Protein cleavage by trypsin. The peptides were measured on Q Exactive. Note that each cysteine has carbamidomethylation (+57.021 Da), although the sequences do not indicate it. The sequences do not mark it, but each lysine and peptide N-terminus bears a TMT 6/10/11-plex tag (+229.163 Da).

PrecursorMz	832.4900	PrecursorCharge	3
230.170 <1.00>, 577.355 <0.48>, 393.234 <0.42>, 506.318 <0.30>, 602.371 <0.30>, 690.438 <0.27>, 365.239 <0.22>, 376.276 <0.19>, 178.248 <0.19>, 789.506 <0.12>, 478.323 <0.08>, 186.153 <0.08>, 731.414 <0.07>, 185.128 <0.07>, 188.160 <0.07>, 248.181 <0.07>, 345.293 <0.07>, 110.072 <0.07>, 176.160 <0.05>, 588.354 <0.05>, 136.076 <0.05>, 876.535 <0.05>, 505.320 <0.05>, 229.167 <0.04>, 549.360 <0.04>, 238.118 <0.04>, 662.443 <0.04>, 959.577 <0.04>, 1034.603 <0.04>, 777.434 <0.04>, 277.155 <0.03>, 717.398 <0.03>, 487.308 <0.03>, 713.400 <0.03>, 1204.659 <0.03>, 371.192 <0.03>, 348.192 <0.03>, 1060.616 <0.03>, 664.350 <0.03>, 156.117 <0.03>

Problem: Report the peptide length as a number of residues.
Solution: Its length is 16 residues.

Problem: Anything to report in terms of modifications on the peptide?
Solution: No, there is none to report.

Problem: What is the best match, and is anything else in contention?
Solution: YIAIVSTTVETKEPEK 99%

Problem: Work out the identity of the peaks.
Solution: imm(Y) 136.076 | int(IA) 185.128 | intact tag 230.170 | a1+ 365.239 | y1+ 376.276 | b1+ 393.234 | a2+ 478.323 | y2-H2O+ 487.308 | y2+ 505.320 | b2+ 506.318 | a3+ 549.360 | b3+ 577.355 | int(ETK) 588.354 | y3+ 602.371 | a4+ 662.443 | b4+ 690.438 | y4-H2O+ 713.400 | int(ETKE) 717.398 | y4+ 731.414 | b5+ 789.506 | b6+ 876.535 | b7-H2O+ 959.577

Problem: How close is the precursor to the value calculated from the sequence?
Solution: Theoretical m/z 832.4907; mass error -0.8 ppm.

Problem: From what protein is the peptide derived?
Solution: Rab GDP dissociation inhibitor beta (GDI2, P50395), residues 349 to 364.